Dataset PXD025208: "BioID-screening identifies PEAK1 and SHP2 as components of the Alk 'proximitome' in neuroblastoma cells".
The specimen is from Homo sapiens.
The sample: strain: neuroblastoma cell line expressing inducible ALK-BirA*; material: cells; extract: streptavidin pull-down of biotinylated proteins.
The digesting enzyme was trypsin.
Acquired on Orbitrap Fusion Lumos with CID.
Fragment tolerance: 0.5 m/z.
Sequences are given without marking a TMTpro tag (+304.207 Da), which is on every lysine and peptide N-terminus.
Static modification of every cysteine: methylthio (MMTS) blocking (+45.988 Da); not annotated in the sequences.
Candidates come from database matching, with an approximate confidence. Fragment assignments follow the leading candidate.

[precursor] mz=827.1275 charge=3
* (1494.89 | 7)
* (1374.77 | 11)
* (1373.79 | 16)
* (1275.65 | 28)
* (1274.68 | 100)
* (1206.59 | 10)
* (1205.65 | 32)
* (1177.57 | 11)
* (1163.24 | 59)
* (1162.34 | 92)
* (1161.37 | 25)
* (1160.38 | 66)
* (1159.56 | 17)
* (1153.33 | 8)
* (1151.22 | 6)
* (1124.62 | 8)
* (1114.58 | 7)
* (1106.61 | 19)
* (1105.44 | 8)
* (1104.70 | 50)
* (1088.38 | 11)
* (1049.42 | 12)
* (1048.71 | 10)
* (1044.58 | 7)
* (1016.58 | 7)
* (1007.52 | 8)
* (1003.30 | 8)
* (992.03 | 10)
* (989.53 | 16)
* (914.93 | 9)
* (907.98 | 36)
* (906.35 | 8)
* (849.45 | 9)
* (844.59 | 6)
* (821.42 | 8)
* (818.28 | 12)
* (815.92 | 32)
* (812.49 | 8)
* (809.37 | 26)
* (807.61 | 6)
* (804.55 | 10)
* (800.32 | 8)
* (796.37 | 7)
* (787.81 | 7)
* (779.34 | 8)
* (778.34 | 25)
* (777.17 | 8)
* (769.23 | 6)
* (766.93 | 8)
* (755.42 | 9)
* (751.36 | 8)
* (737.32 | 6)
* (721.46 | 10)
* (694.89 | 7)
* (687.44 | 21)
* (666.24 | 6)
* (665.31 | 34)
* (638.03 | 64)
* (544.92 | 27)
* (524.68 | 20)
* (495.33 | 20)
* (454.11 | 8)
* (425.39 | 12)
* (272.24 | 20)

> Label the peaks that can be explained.
- 272.24: y2
- 425.39: b6++
- 544.92: b9-H2O++
- 638.03: y8++
- 665.31: b4
- 666.24: b4 M+1
- 687.44: y9++
- 766.93: b13++
- 778.34: b5
- 779.34: b5 M+1
- 815.92: y12++
- 849.45: b6
- 906.35: b7
- 907.98: y14++
- 989.53: b8-H2O
- 1007.52: b8
- 1044.58: y17++
- 1048.71: y6
- 1104.70: b16++
- 1106.61: b9
- 1153.33: b17++
- 1159.56: y7-H2O
- 1177.57: y7
- 1205.65: b10
- 1206.59: b10 M+1
- 1274.68: y8
- 1275.65: y8 M+1
- 1373.79: y9
- 1374.77: y9 M+1

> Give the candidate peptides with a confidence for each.
STGDIAGTVVPETNKEPR (prob. 99%)

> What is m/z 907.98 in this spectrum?
What appears at m/z 907.98 is y14++, namely the last 14 residues (IAGTVVPETNKEPR), charge 2+.

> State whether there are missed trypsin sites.
Cleavage did not occur after K15; the total is 1.

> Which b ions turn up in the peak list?
b4, b5, b6, b7, b8, b9, b10, b13, b16 and b17.